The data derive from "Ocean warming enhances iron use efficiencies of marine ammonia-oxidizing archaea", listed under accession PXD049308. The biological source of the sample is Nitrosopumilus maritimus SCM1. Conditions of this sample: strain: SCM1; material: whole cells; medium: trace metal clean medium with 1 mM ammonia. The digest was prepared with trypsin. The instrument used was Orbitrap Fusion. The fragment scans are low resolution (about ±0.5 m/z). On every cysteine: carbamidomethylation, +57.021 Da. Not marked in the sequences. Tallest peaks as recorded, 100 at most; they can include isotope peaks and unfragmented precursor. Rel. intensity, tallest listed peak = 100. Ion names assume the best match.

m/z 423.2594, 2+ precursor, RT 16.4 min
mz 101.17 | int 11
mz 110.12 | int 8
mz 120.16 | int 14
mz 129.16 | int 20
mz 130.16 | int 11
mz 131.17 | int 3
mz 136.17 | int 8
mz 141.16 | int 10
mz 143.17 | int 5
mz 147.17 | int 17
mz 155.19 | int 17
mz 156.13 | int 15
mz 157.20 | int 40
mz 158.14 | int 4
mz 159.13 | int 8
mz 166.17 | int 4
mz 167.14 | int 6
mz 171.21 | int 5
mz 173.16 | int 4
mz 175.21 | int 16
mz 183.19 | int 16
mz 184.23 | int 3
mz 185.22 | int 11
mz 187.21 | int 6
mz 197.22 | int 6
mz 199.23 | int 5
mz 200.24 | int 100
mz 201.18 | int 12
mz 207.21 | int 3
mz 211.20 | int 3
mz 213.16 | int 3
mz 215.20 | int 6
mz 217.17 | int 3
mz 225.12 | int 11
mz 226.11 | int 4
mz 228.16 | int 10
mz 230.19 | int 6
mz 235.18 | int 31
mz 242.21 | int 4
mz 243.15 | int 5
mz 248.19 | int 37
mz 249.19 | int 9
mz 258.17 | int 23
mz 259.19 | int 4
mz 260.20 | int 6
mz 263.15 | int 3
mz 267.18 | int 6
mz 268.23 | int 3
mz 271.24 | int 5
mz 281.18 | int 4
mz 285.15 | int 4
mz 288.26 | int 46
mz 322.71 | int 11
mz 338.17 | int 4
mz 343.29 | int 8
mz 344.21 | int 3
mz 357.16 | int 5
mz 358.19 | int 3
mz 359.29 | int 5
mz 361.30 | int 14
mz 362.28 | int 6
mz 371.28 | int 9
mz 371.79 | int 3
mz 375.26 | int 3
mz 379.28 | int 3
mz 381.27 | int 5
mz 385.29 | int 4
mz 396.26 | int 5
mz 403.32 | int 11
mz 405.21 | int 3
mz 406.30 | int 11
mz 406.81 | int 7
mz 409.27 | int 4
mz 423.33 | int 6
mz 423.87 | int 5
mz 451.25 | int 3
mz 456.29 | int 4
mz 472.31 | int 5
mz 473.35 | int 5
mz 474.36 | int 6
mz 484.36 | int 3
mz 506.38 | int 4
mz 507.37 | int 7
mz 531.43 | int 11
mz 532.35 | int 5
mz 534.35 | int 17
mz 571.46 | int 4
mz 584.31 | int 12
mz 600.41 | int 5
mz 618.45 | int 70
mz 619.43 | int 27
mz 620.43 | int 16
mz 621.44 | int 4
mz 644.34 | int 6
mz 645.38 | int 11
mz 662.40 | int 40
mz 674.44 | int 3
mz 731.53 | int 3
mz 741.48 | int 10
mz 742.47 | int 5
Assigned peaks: 147.17 = y1 +K; 248.19 = y2 +T; 361.30 = y3 +I; 474.36 = y4 +L; 531.43 = y5 +G; 618.45 = y6 +S; 731.53 = y7 +I; 228.16 = b2 +NI; 129.16 = y1-18; 230.19 = y2-18; 343.29 = y3-18; 600.41 = y6-18; 211.20 = b2-17; 200.24 = a2; 532.35 = y5 isotope; 619.43 = y6 isotope
Best match: NISGLITK [firm]
Modifications: none
Elemental formula: C37H68N10O12
Monoisotopic mass: 844.5018 Da
Bond coverage: 7 of 7
Protein match: PEP-utilising enzyme mobile domain-containing protein (Nmar_0660, A9A3C7)
Position in protein: 737-744
Species: Nitrosopumilus maritimus
Precursor neutral mass: 844.504 Da
Order taken from the database: none